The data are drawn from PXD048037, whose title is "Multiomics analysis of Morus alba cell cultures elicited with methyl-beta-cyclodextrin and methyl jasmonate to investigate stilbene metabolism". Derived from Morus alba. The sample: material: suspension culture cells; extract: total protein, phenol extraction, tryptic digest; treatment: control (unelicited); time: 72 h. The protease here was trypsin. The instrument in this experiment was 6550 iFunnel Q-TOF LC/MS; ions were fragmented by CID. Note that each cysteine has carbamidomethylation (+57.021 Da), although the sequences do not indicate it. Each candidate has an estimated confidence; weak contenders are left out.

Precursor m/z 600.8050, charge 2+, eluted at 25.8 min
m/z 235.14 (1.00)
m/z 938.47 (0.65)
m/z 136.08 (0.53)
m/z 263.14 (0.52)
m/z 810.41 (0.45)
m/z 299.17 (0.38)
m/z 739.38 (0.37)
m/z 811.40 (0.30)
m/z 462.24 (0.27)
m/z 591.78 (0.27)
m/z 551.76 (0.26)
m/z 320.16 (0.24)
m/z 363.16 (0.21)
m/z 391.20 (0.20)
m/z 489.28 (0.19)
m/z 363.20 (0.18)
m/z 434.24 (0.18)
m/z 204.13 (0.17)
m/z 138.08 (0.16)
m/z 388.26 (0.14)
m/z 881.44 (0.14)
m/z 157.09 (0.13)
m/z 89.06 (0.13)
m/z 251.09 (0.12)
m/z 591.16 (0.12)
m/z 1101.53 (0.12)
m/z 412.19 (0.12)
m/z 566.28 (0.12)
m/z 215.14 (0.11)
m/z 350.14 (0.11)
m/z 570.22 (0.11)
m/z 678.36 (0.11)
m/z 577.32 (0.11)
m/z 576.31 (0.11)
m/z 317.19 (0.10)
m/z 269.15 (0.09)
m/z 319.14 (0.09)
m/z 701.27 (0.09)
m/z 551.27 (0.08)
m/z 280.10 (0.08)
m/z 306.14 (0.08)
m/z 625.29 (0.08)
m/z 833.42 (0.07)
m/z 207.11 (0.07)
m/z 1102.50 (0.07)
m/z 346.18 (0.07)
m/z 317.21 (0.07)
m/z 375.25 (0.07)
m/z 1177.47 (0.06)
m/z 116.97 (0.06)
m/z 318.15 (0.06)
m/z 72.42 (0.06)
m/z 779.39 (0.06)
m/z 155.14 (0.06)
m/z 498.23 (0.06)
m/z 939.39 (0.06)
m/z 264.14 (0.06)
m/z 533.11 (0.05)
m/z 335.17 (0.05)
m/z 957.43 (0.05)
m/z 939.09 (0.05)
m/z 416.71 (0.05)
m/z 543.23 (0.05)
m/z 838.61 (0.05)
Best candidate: VYGAAYSTAAAR
Est. probability: 99%
Not ruled out: none in contention
Modifications: none
Theoretical neutral mass: 1199.5935 Da
Intensity explained: 53%
Bond coverage: 8 of 11
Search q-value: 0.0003
From protein: glutathione transferase (L484_009075, W9QWQ9)
Location: 6-17
Measured neutral mass: 1199.595 Da
Order not fixed by the main ion series: T8-A9, A10-R12
Marked peaks:
- y(3), 317.19
- y(5), 489.28
- y(6), 576.31
- y(7), 739.38
- y(8), 810.41
- y(9), 881.44
- y(10), 938.47
- y(11), 1101.53
- y(11)++, 551.27
- b(2), 263.14
- b(3), 320.16
- b(4), 391.20
- b(5), 462.24
- b(6), 625.29
- a(2), 235.14
- a(4), 363.20
- a(5), 434.24
- int AAY, 306.14
- immonium Y, 136.08